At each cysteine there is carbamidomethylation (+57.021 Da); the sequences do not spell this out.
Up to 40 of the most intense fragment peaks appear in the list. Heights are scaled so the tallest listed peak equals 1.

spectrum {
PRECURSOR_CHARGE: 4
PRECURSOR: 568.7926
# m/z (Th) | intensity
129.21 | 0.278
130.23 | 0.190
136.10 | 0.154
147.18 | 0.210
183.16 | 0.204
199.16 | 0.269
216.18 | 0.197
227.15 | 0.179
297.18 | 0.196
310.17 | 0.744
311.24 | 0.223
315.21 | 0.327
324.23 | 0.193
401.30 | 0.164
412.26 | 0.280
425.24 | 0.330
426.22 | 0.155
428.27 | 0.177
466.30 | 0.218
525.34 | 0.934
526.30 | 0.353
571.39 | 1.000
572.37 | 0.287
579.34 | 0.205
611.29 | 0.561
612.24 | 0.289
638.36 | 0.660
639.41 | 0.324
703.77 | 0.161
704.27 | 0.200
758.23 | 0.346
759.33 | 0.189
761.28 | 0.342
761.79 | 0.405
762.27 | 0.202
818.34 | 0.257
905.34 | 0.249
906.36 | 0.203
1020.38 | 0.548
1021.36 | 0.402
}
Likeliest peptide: SKVPILLDSNGKDFFGEDYK (99%)
Molecular formula: C104H158N24O33 | Monoisotopic mass: 2271.1423 Da | Mass error: -0.4 ppm | Share of listed intensity explained: 64% | Protein: Transketolase-like (Tery_0721, Q118C1) | Residues: 486-505 | Species: Trichodesmium erythraeum | Observed mass: 2271.141 Da | Order not fixed by the main ion series: S1-K2, S9-K12, G16-E17
Peak labels: 147.18 [y1]; 310.17 [y2]; 425.24 [y3]; 611.29 [y5]; 905.34 [y7]; 1020.38 [y8]; 704.27 [y12^2+]; 761.79 [y13^2+]; 818.34 [y14^2+]; 216.18 [b2]; 315.21 [b3]; 412.26 [b4]; 525.34 [b5]; 638.36 [b6]; 199.16 [b2-NH3]; 297.18 [b3-H2O]; 758.23 [y6 or b14^2+]; 136.10 [immonium Y]; 526.30 [b5 isotope]; 612.24 [y5 isotope]; 639.41 [b6 isotope]; 1021.36 [y8 isotope]

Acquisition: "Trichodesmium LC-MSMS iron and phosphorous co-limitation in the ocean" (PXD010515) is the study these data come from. The sample under study is from Trichodesmium erythraeum IMS101. The sample: strain: IMS101. Protease for the digest: trypsin. Instrument: Orbitrap Fusion. Fragment masses are of low resolution, good to about 0.5 m/z.